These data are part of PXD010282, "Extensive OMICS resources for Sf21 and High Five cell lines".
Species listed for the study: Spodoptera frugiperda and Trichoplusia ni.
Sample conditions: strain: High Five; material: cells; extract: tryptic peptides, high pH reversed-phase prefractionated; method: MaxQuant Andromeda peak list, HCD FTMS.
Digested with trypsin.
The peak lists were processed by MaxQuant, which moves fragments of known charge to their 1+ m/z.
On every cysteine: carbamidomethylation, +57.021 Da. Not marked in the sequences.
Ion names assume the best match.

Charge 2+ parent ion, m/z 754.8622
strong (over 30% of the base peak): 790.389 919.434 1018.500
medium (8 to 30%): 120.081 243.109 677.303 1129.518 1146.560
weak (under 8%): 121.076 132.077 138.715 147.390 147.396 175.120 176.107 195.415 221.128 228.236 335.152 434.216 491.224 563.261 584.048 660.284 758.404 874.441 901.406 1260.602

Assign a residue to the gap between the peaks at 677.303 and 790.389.
With a residue mass of 113.084, leucine or isoleucine (L/I) matches the gap of 113.086.

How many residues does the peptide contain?
12 amino acid residues.

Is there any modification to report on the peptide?
No, none.

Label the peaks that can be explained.
919.434 [y(7)], 1018.500 [y(8)], 790.389 [y(6)], 677.303 [y(5)], 243.109 [internal NQ], 120.081 [imm. F], 1146.560 [y(9)], 1129.518 [y(9)-NH3], 491.224 [b(4)], 335.152 [y(2)], 221.128 [a(2)], 563.261 [y(4)], 1260.602 [y(10)], 434.216 [y(3)], 660.284 [y(5)-NH3], 175.120 [y(1)]

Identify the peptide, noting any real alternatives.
{"FTNQVELNEVCR": "99%"}

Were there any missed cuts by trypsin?
Zero missed sites.

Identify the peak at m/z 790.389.
m/z 790.389 = y(6); the last 6 residues (LNEVCR), charge 1+.

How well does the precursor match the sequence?
By calculation the m/z is 754.8617, which means an error of +0.6 ppm.

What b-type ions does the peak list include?
b4.